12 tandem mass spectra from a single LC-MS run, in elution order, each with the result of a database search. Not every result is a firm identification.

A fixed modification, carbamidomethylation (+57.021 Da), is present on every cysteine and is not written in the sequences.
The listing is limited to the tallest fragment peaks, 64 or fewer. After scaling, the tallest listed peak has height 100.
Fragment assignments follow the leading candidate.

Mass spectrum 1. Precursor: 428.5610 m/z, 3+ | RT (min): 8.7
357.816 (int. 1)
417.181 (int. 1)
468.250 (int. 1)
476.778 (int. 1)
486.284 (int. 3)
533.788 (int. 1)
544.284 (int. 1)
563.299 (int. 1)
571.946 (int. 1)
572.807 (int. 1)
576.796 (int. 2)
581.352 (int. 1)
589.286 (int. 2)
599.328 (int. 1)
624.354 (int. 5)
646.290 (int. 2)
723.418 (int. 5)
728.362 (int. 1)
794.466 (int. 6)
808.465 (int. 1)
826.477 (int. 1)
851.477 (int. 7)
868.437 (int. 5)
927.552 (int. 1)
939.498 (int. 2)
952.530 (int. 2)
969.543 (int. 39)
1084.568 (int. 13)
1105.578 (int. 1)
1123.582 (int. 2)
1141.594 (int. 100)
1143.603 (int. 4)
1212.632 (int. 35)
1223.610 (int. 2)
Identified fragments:
y10: 969.543
y11 +D: 1084.568
y12 +G: 1141.594
y13 +A: 1212.632
y5-17: 468.250
y6-17: 624.354
y7-17: 723.418
y8-17: 794.466
y9-17: 851.477
y10-17: 952.530
y10-17^2: 476.778
y11-18^2: 533.788
y12-18: 1123.582
Rank 1: AAGDTGAVRPGGVR (0.35); alternatively something unlisted (0.65)

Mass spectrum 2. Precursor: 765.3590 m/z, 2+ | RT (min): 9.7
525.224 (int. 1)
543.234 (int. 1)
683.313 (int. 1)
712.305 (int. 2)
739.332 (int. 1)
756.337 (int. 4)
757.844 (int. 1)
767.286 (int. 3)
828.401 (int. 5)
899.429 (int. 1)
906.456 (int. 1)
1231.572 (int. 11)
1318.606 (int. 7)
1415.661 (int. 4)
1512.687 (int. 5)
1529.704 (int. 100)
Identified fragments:
y8: 828.401
y9 +A: 899.429
b5: 543.234
b5-18: 525.224
b7-18: 683.313
parent-17^2: 756.337
Rank 1: VAEENSAPPSEPSSK isolated at M+1 (0.60); alternatively something unlisted (0.40)

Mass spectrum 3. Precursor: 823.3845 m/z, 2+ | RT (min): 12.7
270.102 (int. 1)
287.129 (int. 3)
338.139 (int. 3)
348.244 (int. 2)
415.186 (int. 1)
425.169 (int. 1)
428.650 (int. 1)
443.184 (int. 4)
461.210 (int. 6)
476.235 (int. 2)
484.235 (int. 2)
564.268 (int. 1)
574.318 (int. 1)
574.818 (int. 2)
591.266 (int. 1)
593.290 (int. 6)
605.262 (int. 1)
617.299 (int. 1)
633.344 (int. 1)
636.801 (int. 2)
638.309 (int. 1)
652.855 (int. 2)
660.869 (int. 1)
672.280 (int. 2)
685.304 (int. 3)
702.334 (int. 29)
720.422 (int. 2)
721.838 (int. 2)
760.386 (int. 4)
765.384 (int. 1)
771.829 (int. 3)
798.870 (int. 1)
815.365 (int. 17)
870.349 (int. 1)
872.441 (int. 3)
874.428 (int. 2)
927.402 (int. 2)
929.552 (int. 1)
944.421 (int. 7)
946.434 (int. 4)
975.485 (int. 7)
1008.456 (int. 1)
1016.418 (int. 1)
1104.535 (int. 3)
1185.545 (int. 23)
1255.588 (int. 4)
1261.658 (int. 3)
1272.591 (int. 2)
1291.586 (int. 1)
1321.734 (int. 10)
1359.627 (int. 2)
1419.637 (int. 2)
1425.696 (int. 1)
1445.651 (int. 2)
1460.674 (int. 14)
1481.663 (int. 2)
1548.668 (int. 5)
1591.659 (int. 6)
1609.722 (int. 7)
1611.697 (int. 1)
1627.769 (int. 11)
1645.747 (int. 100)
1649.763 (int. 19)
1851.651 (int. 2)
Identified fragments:
y6: 702.334
y8 +GL: 872.441
y11^2 +PTD: 593.290
y12 +S: 1272.591
y12^2: 636.801
y13 +S: 1359.627
y14 +T: 1460.674
b3 +NAT: 287.129
b10: 944.421
y6-17: 685.304
y14-18^2: 721.838
b3-17: 270.102
b5-18: 443.184
b10-17: 927.402
parent: 1645.747
PTDGL internal: 484.235
Rank 1: NATSSPTDGLPENSQK (0.90)
Backbone bonds with an ion: 6 of 15
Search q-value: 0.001
Organism: Periconia digitata
Order not fixed by the main ion series: N1-A2, P6-D8, G9-L10, P11-K16

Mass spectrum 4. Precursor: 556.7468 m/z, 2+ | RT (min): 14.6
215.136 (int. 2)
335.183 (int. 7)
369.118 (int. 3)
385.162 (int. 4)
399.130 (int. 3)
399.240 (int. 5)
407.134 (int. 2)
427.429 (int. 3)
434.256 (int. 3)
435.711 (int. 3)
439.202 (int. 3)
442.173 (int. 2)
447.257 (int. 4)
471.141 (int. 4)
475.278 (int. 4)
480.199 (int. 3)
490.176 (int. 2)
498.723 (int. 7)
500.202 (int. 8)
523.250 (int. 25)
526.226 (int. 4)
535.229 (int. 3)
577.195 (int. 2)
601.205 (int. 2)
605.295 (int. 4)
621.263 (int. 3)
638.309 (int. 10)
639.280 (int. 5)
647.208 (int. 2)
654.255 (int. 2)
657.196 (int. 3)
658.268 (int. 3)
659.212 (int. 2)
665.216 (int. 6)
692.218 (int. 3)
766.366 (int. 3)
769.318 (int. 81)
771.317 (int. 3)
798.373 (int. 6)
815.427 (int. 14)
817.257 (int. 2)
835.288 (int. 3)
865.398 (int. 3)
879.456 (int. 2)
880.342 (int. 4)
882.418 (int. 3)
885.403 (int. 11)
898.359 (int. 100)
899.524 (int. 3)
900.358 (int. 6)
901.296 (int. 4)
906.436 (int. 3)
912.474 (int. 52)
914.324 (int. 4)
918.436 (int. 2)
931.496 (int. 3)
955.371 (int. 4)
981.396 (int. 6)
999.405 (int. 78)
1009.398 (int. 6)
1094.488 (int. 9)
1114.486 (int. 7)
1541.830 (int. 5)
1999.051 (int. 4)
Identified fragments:
y5: 523.250
y7 +MD: 769.318
y7^2: 385.162
y8 +E: 898.359
y9 +T: 999.405
y9^2: 500.202
b2 +LT: 215.136
y8-18: 880.342
y9-18: 981.396
Rank 1: LTEMDGMTSK (0.80); alternatively something unlisted (0.20)

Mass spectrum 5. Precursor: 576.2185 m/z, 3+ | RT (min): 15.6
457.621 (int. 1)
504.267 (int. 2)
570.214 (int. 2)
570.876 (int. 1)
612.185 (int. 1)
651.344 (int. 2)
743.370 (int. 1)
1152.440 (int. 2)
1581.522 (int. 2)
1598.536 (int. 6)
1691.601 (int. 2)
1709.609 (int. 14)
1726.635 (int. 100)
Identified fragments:
y7: 651.344
y14: 1598.536
b9^2: 612.185
y14-17: 1581.522
parent-18^3: 570.214
parent: 1726.635
Rank 1: KDDEEENYFVGSGGK and an iron(III) ion in place of three protons (+52.911 Da), position not fixed by the fragments (0.40); alternatively something unlisted (0.60)

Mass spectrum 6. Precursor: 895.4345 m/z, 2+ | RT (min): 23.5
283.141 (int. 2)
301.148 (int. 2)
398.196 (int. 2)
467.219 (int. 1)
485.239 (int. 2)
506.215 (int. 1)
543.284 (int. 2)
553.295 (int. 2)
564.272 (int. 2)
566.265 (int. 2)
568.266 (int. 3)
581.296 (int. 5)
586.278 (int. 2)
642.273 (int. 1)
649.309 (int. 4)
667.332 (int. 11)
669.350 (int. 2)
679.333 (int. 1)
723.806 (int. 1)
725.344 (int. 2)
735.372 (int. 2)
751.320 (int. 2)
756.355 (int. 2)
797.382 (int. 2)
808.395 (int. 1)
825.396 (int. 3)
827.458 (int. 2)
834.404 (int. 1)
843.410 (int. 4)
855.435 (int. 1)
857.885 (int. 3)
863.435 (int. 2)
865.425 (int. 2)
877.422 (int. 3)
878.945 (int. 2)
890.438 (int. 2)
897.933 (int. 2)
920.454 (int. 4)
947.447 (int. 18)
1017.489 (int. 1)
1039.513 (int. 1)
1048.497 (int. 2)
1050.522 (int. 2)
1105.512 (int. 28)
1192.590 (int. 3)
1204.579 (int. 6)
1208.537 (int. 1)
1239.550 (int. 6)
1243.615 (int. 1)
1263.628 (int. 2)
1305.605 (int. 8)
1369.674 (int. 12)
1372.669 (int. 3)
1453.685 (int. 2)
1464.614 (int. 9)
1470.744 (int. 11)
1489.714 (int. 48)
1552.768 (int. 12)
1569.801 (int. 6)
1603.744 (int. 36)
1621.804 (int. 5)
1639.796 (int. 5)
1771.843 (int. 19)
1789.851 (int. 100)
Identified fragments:
y7: 751.320
y9 +PV: 947.447
y10 +T: 1048.497
y11 +G: 1105.512
y12 +V: 1204.579
y13 +T: 1305.605
y15 +PS: 1489.714
y16 +N: 1603.744
b3 +SVN: 301.148
b4 +P: 398.196
b5 +S: 485.239
b6 +T: 586.278
b9 +VGT: 843.410
b11 +PV: 1039.513
b3-18: 283.141
b5-18: 467.219
b6-18: 568.266
b7-18: 667.332
b8-17: 725.344
b9-18: 825.396
parent: 1789.851
Rank 1: SVNPSTVGTPVMSEAEGK (0.99)
Backbone bonds with an ion: 9 of 17
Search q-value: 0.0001
Organism: Periconia digitata
Order not fixed by the main ion series: S1-V2, P10-V11, M12-K18

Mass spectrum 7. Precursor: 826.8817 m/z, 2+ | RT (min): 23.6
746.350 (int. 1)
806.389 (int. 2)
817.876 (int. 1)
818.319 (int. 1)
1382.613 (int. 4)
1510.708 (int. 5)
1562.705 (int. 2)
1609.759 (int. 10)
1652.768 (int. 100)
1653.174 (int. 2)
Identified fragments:
y12: 1382.613
y13 +K: 1510.708
parent-18^2: 817.876
Rank 1: [Carbamyl]-VKPEFASEEYPEGK (0.40); alternatively something unlisted (0.60)

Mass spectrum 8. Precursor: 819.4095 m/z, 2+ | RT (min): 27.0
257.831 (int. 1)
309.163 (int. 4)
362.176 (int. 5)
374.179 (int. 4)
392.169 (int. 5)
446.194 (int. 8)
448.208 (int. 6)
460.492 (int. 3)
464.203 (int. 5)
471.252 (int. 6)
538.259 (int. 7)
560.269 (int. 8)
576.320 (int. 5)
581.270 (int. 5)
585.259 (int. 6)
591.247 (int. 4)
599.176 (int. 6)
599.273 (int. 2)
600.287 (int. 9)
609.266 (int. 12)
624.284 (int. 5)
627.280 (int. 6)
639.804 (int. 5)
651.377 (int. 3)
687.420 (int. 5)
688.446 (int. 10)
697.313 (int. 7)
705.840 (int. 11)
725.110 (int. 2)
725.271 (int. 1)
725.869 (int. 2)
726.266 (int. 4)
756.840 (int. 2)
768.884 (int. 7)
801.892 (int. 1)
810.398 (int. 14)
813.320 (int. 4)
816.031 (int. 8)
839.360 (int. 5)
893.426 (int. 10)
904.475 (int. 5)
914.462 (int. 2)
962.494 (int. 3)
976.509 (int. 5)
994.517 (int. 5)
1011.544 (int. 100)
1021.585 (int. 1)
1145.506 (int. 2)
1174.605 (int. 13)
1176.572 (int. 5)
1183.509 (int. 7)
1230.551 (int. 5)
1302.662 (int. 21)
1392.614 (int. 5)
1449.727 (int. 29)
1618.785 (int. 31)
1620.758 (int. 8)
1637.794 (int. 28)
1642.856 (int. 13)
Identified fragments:
y9: 1011.544
y10 +Y: 1174.605
y12 +GA: 1302.662
y13 +F: 1449.727
y14^2 +S: 768.884
b6: 627.280
y9-17: 994.517
b6-18: 609.266
parent-18^2: 810.398
Rank 1: TSFGAYPNDPIVTQK (0.90)
Backbone bonds with an ion: 5 of 14
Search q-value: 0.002
Organism: Periconia digitata
Order not fixed by the main ion series: G4-A5, P7-K15

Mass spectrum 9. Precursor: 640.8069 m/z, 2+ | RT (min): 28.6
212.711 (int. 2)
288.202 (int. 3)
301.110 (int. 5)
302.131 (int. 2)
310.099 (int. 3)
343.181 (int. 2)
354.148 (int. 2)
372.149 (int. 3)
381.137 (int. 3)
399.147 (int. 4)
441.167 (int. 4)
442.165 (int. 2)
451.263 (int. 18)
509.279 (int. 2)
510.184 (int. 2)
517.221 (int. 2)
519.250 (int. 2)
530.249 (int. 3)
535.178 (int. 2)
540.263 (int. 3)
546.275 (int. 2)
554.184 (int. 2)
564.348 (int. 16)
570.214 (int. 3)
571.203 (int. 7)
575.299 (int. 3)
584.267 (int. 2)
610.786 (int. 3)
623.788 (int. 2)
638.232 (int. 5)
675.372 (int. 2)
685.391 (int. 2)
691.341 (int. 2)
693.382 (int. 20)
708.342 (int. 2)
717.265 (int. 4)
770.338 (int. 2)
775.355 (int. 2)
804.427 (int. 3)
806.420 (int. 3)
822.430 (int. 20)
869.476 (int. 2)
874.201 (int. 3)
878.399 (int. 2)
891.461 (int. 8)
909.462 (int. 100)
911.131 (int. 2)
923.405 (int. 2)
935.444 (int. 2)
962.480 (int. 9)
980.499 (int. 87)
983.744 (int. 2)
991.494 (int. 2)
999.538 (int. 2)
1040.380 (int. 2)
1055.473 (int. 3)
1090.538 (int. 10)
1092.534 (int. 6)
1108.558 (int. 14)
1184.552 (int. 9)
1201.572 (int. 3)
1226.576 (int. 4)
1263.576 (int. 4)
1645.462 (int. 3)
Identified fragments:
y2 +IR: 288.202
y3 +Y: 451.263
y4 +L: 564.348
y5 +E: 693.382
y6 +E: 822.430
y7 +S: 909.462
y8 +A: 980.499
y9 +Q: 1108.558
b2 +[Carbamyl]-EQ: 301.110
b3 +A: 372.149
b6 +SEE: 717.265
y5-18: 675.372
y6-18: 804.427
y8-18: 962.480
y9-18: 1090.538
b4-18: 441.167
b5-18: 570.214
Rank 1: [Carbamyl]-EQASEELYIR (0.90)
Backbone bonds with an ion: 8 of 9
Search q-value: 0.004
Organism: Periconia digitata
Order not fixed by the main ion series: I9-R10

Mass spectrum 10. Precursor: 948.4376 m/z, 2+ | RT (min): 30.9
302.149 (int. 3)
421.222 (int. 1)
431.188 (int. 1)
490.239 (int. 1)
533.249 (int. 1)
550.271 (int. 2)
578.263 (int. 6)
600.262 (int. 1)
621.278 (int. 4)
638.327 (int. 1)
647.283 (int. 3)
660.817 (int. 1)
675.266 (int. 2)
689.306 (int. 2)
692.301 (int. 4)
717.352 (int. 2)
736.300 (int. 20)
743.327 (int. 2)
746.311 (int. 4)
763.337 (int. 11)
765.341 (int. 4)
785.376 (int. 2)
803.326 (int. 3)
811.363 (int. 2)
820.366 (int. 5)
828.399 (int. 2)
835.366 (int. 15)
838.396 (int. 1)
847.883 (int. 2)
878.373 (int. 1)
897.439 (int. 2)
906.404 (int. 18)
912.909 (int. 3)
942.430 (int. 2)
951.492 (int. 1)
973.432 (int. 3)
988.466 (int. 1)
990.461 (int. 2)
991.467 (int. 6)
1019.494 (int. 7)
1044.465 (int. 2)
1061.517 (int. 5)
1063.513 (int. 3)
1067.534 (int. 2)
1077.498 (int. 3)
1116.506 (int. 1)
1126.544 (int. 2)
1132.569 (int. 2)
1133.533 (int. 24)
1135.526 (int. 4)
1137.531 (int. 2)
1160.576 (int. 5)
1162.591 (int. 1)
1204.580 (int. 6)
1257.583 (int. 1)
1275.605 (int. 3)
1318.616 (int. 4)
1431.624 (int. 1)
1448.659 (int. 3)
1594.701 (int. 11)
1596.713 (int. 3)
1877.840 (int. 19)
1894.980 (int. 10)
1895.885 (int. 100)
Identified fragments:
y5: 621.278
y6 +D: 736.300
y7 +V: 835.366
y8 +A: 906.404
y9 +L: 1019.494
y11 +GG: 1133.533
y12 +A: 1204.580
y13 +N: 1318.616
y15 +FE: 1594.701
y17^2 +MV: 912.909
b3 +AMV: 302.149
b5 +FE: 578.263
b6 +N: 692.301
b7 +A: 763.337
b8 +G: 820.366
b10 +GL: 990.461
b11 +A: 1061.517
b12 +V: 1160.576
b13 +D: 1275.605
y11-17: 1116.506
y16-18^2: 838.396
b7-17: 746.311
b8-17: 803.326
b10-17: 973.432
b11-17: 1044.465
b13-18: 1257.583
a5: 550.271
Rank 1: AMVFENAGGLAVDSNMNR (0.99)
Backbone bonds with an ion: 11 of 17
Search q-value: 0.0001
Organism: Periconia digitata
Order not fixed by the main ion series: M2-V3, F4-E5, S14-R18

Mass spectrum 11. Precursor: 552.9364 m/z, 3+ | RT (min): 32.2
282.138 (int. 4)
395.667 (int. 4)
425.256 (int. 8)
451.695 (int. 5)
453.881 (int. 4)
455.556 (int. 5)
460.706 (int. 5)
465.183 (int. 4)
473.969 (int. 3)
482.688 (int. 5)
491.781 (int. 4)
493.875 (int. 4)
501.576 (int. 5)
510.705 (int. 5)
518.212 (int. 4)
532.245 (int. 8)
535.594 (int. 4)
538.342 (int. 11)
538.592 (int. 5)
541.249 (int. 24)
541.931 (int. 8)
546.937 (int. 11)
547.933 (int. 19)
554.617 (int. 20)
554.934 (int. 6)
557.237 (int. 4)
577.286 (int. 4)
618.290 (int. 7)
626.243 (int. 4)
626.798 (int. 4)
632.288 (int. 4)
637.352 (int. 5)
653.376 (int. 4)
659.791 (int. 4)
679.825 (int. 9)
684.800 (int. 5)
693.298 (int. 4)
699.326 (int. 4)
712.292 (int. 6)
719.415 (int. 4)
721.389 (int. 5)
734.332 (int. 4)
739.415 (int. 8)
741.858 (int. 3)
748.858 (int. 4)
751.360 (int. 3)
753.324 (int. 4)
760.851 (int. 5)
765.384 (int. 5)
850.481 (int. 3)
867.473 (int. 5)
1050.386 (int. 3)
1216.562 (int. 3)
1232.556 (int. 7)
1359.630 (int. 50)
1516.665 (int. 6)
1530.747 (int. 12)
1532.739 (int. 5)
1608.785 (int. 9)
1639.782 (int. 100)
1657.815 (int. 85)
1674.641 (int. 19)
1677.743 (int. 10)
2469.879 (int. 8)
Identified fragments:
y3 +LHR: 425.256
y4 +L: 538.342
y6 +SN: 739.415
y7 +Q: 867.473
y8^2 +D[Cation:Fe]: 518.212
y11^2 +PIL: 679.825
b11: 1232.556
b13^2 +LH: 741.858
parent-18^3: 546.937
Rank 1: QGLPILDQSNLLHR and an iron(III) ion in place of three protons (+52.911 Da), position not fixed by the fragments (0.40); alternatively something unlisted (0.60)

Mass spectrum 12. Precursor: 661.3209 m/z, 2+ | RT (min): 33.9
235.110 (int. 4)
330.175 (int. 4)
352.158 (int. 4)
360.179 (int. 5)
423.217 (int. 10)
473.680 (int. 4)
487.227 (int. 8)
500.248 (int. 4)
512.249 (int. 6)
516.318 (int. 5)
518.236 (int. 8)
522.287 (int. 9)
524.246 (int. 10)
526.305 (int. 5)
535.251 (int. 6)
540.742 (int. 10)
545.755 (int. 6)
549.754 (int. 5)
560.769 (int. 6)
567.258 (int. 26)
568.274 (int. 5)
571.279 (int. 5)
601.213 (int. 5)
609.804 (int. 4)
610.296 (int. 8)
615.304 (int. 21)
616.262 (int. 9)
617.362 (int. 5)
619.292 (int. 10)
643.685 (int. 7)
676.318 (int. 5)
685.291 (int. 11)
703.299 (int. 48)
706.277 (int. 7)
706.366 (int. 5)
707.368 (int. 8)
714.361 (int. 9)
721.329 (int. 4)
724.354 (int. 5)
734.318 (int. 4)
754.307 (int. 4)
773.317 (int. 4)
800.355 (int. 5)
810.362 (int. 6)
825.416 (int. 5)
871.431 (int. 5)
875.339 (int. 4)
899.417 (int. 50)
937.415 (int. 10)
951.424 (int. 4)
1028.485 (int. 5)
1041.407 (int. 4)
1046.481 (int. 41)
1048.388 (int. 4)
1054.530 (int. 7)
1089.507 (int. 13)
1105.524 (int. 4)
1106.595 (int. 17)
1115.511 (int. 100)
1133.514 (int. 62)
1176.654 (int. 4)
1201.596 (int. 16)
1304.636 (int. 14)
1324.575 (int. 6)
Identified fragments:
y4: 423.217
y5 +V: 522.287
y7 +SP: 706.366
b4: 487.227
b5 +E: 616.262
b6 +S: 703.299
b6^2: 352.158
b7 +P: 800.355
b8 +V: 899.417
b9 +F: 1046.481
b10 +S: 1133.514
b10^2: 567.258
b6-18: 685.291
b9-18: 1028.485
b10-18: 1115.511
b11-17^2: 615.304
a10: 1105.524
Rank 1: GDKWESPVFSIG (0.99)
Backbone bonds with an ion: 7 of 11
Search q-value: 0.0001
Organism: Periconia digitata
Order not fixed by the main ion series: G1-W4, I11-G12

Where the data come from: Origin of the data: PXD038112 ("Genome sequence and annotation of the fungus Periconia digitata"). organism=Periconia digitata. Digestion: trypsin. Acquired on timsTOF Pro.